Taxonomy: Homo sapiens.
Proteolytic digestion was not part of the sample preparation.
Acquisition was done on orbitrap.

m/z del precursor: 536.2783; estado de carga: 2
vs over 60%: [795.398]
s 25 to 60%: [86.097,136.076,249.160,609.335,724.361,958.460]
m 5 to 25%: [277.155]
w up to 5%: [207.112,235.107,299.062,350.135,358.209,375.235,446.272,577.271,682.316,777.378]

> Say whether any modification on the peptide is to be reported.
The answer is no.

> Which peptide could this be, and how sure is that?
IYADYARSL
Confidence: firm

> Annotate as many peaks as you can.
imm. L/I = 86.097, imm. Y = 136.076, int YA-CO = 207.112, int YA = 235.107, a2 = 249.160, b2 = 277.155, int YAD = 350.135, y3-NH3 = 358.209, y3 = 375.235, y4 = 446.272, y5 = 609.335, y6 = 724.361, y7 = 795.398, y8 = 958.460

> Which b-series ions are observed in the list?
b2.

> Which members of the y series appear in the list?
y3, y4, y5, y6, y7 and y8.

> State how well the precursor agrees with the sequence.
The calculated value is m/z 536.2771, and the resulting error is +2.2 ppm.